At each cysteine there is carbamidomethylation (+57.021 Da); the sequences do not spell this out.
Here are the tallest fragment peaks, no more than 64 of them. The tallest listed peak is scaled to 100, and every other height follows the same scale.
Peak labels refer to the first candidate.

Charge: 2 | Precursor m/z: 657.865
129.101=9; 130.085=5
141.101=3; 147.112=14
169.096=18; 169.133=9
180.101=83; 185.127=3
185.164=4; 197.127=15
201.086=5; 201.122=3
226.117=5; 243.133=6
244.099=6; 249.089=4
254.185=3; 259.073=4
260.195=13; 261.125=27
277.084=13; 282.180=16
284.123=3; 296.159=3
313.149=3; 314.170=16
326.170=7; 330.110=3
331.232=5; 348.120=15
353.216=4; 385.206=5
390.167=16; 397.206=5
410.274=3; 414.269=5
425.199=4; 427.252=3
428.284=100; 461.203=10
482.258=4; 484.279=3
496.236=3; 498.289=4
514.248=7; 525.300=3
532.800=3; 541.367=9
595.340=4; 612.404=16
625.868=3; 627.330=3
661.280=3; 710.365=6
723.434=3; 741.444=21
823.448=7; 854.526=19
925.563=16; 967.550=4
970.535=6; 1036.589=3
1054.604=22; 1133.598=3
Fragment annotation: 129.101 y1-18, 130.085 y1-17, 141.101 int PA-28, 147.112 y1, 169.096 int PA, 185.127 int AL, 197.127 b2-64, 201.086 int EA, 243.133 int LE, 249.089 int M(+15.99)E-28, 259.073 int M(+15.99)E-18, 260.195 y2, 261.125 b2, 277.084 int M(+15.99)E, 282.180 int ALP, 296.159 int EAL-18, 314.170 int EAL, 326.170 b3-64, 330.110 int M(+15.99)EA-18, 331.232 y3, 348.120 int M(+15.99)EA, 353.216 int ALPA, 385.206 int ALEA, 390.167 b3, 397.206 b4-64, 410.274 y4-18, 427.252 int LEAL, 428.284 y4, 461.203 b4, 541.367 y5, 612.404 y6, 625.868 prec-64^2+, 710.365 b7-64, 723.434 y7-18, 741.444 y7, 823.448 b8-64, 854.526 y8, 925.563 y9, 1036.589 y10-18, 1054.604 y10
Proposed peptide: LM(+15.99)EALEALPAIK - 99%
Backbone bonds with an ion: 10 of 11
Taxon: Flavobacterium johnsoniae
Precursor neutral mass: 1313.715 Da

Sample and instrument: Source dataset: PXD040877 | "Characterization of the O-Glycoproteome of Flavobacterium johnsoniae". Organism: Flavobacterium johnsoniae UW101. Sample details: strain: UW101; material: soluble fraction; extract: SDS-PAGE gel bands, trypsin digest. The sample was digested using trypsin. Instrument | Orbitrap Fusion Lumos.